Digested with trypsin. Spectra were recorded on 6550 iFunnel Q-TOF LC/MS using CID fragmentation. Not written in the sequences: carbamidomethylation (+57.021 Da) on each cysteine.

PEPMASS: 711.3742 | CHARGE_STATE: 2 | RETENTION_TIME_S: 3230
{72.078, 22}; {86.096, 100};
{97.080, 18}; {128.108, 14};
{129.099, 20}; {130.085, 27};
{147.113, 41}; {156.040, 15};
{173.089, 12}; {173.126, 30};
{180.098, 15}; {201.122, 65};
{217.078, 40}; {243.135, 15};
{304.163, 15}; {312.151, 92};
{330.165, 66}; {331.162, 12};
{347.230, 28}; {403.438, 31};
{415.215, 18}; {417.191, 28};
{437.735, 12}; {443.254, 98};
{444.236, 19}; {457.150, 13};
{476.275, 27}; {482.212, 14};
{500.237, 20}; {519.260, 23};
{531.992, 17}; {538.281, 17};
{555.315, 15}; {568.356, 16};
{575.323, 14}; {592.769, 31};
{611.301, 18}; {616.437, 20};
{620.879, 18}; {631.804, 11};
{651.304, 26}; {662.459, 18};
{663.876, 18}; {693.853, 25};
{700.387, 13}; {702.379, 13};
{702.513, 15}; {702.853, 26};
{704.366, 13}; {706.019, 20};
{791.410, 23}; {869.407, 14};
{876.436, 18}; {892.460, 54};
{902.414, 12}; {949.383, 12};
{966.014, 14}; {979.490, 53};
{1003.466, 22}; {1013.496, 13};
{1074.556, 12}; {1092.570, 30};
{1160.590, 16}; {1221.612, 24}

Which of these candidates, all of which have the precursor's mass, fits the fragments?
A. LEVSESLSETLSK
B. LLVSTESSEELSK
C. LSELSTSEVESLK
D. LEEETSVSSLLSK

The peptide is LSELSTSEVESLK (C). b and y ions that find a matching peak: 3 for A, 3 for B, 11 for C and 3 for D.

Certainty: 99%
Fragment annotation:
L/I immonium 86.10
b4 443.25
b3-H2O 312.15
b3 330.17
b2 201.12
y8 892.46
y9 979.49
y1 147.11
y10 1092.57
a2 173.13
y3 347.23
y4 476.28
y1-NH3 130.09
p-NH3²⁺ 702.85
y11 1221.61
y7 791.41
V immonium 72.08
y10-NH3²⁺ 538.28
int EL 243.14
y10-H2O 1074.56
y8-H2O²⁺ 437.74